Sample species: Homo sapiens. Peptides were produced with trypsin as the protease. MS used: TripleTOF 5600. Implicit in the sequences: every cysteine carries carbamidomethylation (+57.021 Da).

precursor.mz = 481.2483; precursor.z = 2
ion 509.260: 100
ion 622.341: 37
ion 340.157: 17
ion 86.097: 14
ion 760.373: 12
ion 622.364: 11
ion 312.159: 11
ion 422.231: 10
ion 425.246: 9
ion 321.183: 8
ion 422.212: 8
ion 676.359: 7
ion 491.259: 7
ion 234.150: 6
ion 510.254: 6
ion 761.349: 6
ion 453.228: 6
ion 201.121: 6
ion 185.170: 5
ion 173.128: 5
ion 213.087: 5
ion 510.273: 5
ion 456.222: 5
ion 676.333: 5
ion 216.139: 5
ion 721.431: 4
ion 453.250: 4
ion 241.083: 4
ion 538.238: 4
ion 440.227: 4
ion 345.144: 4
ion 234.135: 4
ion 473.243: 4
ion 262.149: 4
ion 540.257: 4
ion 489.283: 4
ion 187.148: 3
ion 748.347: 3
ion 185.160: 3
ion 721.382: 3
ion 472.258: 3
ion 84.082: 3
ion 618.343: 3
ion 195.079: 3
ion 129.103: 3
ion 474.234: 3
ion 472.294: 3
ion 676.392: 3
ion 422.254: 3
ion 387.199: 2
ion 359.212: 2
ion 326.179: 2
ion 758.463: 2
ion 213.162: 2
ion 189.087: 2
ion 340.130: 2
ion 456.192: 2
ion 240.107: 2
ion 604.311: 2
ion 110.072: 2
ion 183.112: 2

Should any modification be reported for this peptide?
Yes (cyclisation to pyroglutamate on the N-terminus).

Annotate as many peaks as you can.
y3: 321.183
y4: 422.231
y5: 509.260
y6: 622.341
b2: 241.083
b4: 453.228
b5: 540.257
y1-H2O: 129.103
a2: 213.087
a3: 312.159
int. ST: 189.087
int. VI: 213.162
K-NH3 immonium: 84.082
L/I immonium: 86.097

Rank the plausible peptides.
(pyro)-QEVISTSSK
Confidence in the match: 98%

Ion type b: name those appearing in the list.
b2, b4 and b5.

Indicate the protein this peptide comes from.
Small ribosomal subunit protein RACK1 (RACK1, P63244), residues 272 to 280.

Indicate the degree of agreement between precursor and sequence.
The calculated m/z equals 481.2455; accordingly, the error equals +5.9 ppm.